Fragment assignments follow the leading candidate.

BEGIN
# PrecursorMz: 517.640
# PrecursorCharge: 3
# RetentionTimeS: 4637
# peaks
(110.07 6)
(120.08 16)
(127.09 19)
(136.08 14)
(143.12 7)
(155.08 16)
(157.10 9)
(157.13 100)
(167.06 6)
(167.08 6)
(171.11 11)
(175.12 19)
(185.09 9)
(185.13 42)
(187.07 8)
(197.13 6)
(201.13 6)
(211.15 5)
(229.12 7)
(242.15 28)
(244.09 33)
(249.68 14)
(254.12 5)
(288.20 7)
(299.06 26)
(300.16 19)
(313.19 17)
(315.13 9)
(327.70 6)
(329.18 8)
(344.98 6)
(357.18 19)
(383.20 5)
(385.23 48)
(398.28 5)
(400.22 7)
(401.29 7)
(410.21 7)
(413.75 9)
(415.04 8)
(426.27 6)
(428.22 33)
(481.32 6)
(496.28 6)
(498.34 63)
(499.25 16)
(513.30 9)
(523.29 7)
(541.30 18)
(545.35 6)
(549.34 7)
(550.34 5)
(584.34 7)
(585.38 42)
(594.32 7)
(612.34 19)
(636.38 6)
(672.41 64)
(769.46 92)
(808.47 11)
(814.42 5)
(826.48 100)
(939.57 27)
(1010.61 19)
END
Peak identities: y1 +R at 175.12, y2 +L at 288.20, y3 +L at 401.29, y4 +P at 498.34, y4^2 at 249.68, y5 +S at 585.38, y6 +S at 672.41, y7 +P at 769.46, y7^2 at 385.23, y8 +G at 826.48, y8^2 at 413.75, y9 +L at 939.57, y10 +A at 1010.61, b2 +AL at 185.13, b3 +D at 300.16, b5 +AG at 428.22, b6 +L at 541.30, b7 +A at 612.34, y4-NH3 at 481.32, y6-H2O^2 at 327.70, y8-H2O at 808.47, b5-H2O at 410.21, b6-H2O at 523.29, a2 at 157.13, a5 at 400.22, a6 at 513.30, a7 at 584.34, int. GP-CO at 127.09, int. GL-CO at 143.12, int. GP at 155.08, int. PS-CO at 157.10, int. PS-H2O at 167.08, int. GL at 171.11, int. PS at 185.09, int. DA at 187.07, int. LD-CO at 201.13, int. PL at 211.15, int. LD at 229.12, int. AGL at 242.15, int. DAG at 244.09, int. AGLA at 313.19, int. LDAG at 357.18
Interpretation: ALDAGLALGPSSPLLR
Posterior probability: 0.99
Theoretical neutral mass: 1549.8828 Da
Explained intensity: 84%
Bond coverage: 13 of 15
Species: Homo sapiens
Neutral mass: 1549.898 Da
Residues whose order the peaks leave open: A1-L2, A4-G5

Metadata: The specimen is from Homo sapiens. The sample: extract: whole proteome; method: triplex SILAC (light/medium/heavy), basic reversed-phase fractionation, Q Exactive; silac mix: light DMSO, medium lenalidomide 1 uM, heavy lenalidomide 10 uM; fraction: 18. Digestion: trypsin. Ions fragmented via HCD.